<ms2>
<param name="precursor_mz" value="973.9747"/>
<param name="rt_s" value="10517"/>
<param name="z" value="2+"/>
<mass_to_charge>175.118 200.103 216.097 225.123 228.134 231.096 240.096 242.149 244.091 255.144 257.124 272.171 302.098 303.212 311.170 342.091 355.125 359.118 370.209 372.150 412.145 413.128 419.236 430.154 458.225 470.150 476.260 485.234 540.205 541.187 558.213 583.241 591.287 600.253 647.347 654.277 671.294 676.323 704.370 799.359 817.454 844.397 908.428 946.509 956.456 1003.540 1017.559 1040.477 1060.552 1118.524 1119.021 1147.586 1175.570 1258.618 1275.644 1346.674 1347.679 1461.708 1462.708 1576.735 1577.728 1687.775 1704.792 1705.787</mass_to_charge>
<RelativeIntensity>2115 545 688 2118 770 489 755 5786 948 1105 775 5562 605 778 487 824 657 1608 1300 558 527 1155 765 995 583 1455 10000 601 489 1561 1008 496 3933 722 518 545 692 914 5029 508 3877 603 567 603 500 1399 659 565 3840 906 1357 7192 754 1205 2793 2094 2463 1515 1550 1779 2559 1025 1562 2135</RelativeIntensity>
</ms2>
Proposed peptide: LQEDDAQSGWILDGFPR - 90%
Chemical formula: C86H127N23O29 | Calculated monoisotopic mass: 1945.9170 Da | Explained intensity: 72% | Backbone bonds with an ion: 15 of 16 | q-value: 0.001 | Observed mass: 1945.935 Da | Order not shown by the fragments: L1-Q2
Explained peaks: 175.118 is y1, 272.171 is y2, 419.236 is y3, 476.260 is y4, 591.287 is y5, 704.370 is y6, 817.454 is y7, 1003.540 is y8, 1060.552 is y9, 1147.586 is y10, 1275.644 is y11, 1346.674 is y12, 1461.708 is y13, 1576.735 is y14, 1705.787 is y15, 242.149 is b2, 255.144 is y2-NH3, 1258.618 is y11-NH3, 1687.775 is y15-H2O, 225.123 is b2-NH3, 654.277 is b6-H2O, 200.103 is internal AQ, 216.097 is internal QS, 302.098 is internal DDA, 430.154 is internal DDAQ, 1347.679 is y12 isotope, 1462.708 is y13 isotope, 1577.728 is y14 isotope

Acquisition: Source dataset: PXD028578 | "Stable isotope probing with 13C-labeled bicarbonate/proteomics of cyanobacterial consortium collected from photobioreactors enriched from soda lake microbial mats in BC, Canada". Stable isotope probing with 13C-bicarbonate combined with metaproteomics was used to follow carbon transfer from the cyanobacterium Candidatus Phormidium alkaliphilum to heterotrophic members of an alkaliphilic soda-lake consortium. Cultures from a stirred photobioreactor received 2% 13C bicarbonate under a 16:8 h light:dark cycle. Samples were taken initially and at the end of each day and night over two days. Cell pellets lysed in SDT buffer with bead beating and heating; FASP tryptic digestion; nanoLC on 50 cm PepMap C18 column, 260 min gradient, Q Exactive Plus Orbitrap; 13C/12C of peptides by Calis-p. Sample conditions: organism: cyanobacterial consortium (Candidatus Phormidium alkaliphilum with heterotrophic bacteria); material: cell pellet; treatment: 13C-bicarbonate (2% 13C); setting: stirred photobioreactor, 16:8 h light:dark. The sample was digested using trypsin. Acquired with HCD fragmentation.